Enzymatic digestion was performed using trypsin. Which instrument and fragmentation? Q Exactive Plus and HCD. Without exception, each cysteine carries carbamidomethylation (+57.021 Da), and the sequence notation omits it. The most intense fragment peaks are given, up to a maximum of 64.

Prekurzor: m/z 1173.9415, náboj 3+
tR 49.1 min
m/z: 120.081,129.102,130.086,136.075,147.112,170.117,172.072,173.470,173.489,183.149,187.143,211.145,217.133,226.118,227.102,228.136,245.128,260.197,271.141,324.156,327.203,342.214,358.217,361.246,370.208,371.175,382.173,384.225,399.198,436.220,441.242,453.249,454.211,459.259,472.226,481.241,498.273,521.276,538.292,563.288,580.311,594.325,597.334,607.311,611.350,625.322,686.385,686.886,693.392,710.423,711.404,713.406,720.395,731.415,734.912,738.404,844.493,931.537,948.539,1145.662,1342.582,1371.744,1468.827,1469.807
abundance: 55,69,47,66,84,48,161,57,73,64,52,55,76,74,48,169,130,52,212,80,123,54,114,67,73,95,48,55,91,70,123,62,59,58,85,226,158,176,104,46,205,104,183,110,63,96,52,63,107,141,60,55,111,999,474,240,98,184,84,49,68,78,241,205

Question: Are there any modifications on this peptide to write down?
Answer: Yes, it has hydroxyisobutyrylation on K23.

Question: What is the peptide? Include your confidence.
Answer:
* GNVQVVIPFLTESYSSSQDPPEK[+86.0368]SIPICTLK (0.90)

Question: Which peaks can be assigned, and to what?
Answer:
147.112,y1
260.197,y2
361.246,y3
521.276,y4
731.415,y6
844.493,y7
931.537,y8
1145.662,y9
1371.744,y11
686.385,y11^2
1468.827,y12
734.912,y12^2
172.072,b2
271.141,b3
399.198,b4
498.273,b5
597.334,b6
710.423,b7
129.102,y1-H2O
130.086,y1-NH3
713.406,y6-H2O
382.173,b4-NH3
481.241,b5-NH3
580.311,b6-NH3
693.392,b7-NH3
183.149,internal-IP-CO
211.145,internal-IP
217.133,internal-PF-CO
227.102,internal-PE
228.136,internal-VQ
245.128,internal-PF
324.156,internal-PPE
327.203,internal-VQV
371.175,internal-PIC
459.259,internal-PFLT
472.226,internal-PICT
538.292,internal-PPEK[+86.0368]
625.322,internal-PPEK[+86.0368]S
738.404,internal-PPEK[+86.0368]SI
120.081,immonium F
136.075,immonium Y
686.886,y11^2 M+1

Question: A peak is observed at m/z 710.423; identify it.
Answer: m/z 710.423: b7, the first 7 residues (GNVQVVI), charge 1+.

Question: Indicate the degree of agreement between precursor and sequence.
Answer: By calculation the m/z is 1173.9358, which means an error of +4.9 ppm.

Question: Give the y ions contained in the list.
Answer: y1, y2, y3, y4, y6, y7, y8, y9, y11 and y12.